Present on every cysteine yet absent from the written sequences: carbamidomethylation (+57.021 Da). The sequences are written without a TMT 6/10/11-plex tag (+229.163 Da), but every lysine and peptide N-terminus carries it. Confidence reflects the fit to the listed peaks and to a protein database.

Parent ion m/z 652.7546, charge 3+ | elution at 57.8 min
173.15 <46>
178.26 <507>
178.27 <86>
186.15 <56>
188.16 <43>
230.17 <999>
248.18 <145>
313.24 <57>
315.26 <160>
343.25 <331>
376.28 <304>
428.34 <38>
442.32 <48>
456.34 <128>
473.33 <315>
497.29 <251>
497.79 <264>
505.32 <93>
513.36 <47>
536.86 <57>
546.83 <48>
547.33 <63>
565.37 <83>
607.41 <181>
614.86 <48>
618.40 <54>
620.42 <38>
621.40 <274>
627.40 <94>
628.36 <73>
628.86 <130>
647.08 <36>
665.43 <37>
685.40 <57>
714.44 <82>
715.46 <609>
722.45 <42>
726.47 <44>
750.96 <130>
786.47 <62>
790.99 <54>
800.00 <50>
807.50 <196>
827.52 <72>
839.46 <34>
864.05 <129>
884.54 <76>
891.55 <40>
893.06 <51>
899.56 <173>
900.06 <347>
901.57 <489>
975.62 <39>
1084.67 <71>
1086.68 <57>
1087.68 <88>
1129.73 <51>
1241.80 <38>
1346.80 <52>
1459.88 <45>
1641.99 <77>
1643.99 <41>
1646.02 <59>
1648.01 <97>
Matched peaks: 230.17 -> whole tag; 715.46 -> y4; 343.25 -> b1; 376.28 -> y1; 621.40 -> b8^2; 807.50 -> y11^2; 315.26 -> a1; 750.96 -> y10^2; 456.34 -> b2; 627.40 -> b4; 505.32 -> y2; 565.37 -> y6^2; 714.44 -> b5; 884.54 -> b7; 827.52 -> b6; 536.86 -> y5^2; 618.40 -> y3; 790.99 -> b11^2; 1129.73 -> y6; 513.36 -> b3; 726.47 -> b10^2; 722.45 -> y9^2; 1241.80 -> b8; 428.34 -> a2; 665.43 -> y8^2; 647.08 -> p-17^3
Call: LIGNSLGKPLEK - 99%
Modified residues: only the fixed ones
Chemical formula: C81[13C]12H161N18[15N]3O23
Monoisotopic mass: 1955.2388 Da
Error: +1.6 ppm
Explained intensity: 48%
Bond coverage: 11 of 11

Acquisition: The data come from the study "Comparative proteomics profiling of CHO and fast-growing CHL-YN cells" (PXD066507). The biological source of the sample is Cricetulus griseus. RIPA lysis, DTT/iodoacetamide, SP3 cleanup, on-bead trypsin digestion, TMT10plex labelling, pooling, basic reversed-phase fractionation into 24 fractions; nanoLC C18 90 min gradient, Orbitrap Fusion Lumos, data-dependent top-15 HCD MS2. enzyme=trypsin. Which instrument and fragmentation? Orbitrap Fusion Lumos and HCD.